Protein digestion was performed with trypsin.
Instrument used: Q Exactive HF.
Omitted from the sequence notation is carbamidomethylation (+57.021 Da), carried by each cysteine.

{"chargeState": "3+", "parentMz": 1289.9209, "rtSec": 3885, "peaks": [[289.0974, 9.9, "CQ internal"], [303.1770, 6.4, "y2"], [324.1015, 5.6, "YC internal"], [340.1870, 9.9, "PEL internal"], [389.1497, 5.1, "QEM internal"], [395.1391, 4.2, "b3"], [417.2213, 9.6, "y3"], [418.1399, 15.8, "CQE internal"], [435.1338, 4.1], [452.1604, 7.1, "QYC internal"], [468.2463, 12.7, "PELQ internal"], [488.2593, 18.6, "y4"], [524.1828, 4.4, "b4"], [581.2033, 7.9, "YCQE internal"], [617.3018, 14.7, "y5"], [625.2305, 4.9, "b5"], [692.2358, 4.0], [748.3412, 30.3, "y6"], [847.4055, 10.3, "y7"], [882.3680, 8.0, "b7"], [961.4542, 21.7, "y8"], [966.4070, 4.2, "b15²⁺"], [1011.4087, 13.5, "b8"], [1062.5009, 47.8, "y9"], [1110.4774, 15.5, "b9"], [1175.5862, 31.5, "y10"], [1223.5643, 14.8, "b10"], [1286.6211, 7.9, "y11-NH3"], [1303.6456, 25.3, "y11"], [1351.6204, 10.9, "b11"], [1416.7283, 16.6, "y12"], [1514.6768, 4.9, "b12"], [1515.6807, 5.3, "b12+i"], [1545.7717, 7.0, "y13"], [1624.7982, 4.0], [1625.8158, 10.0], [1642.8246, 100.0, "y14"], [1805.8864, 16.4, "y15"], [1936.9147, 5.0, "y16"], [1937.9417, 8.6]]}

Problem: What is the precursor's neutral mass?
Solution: M = (m/z − 1.00728) × 3 = 3866.741 Da.

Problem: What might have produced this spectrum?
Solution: SCFETKEEVLQYCQEMYPELQITNVMEANQR, 0.99

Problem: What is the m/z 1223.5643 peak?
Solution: That peak, m/z 1223.5643, is b10: the first 10 residues (SCFETKEEVL), charge 1+.

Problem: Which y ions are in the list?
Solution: y2, y3, y4, y5, y6, y7, y8, y9, y10, y11, y12, y13, y14, y15 and y16.

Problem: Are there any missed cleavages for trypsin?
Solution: Yes, 1: after K6.